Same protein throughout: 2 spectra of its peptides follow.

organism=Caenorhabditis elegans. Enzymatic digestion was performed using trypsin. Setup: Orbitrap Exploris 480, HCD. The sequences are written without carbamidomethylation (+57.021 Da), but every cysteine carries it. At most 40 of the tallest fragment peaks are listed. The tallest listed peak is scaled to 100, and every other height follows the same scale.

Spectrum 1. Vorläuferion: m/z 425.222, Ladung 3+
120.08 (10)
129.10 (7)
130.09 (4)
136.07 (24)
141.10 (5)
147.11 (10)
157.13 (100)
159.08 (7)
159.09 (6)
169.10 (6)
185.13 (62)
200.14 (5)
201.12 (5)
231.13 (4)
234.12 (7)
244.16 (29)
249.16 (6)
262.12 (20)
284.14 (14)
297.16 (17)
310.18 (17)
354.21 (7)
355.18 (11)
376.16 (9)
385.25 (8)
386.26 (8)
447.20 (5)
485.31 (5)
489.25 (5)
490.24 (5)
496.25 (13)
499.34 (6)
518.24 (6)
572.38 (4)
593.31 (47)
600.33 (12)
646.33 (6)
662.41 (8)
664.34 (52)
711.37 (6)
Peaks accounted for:
y(1)	147.11
y(2)	244.16
y(4)	485.31
y(5)	600.33
b(2)	262.12
b(3)	376.16
b(4)	489.25
y(1)-H2O	129.10
y(1)-NH3	130.09
y(3)-H2O	354.21
y(6)-NH3	711.37
a(2)	234.12
imm. F	120.08
Likeliest peptide: NFNIGQDIQPK 99%

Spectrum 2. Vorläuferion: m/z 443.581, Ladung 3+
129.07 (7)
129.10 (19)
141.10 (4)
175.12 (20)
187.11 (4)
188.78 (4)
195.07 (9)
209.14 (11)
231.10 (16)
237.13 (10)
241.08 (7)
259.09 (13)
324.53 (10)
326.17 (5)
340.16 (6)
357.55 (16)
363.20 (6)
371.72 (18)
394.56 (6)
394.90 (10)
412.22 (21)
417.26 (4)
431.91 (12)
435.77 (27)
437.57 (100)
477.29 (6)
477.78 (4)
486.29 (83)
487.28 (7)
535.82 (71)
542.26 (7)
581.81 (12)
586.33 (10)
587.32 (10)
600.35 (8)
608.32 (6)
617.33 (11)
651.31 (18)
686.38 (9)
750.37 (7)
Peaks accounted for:
y(1)	175.12
y(5)	586.33
y(6)^2	371.72
y(7)^2	435.77
y(8)^2	486.29
y(8)^3	324.53
y(9)^2	535.82
y(9)^3	357.55
y(10)^2	600.35
b(2)	259.09
y(8)-H2O^2	477.29
y(8)-NH3^2	477.78
b(2)-H2O	241.08
b(6)-H2O^2	363.20
a(2)	231.10
p-H2O^3	437.57
Likeliest peptide: EEVTKRPNTVR 99%

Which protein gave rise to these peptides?
Large ribosomal subunit protein eL8 (rpl-7A, Q966C6).

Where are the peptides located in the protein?
NFNIGQDIQPK (39-49), EEVTKRPNTVR (128-138).

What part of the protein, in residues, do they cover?
Coverage 8% (22/265 residues).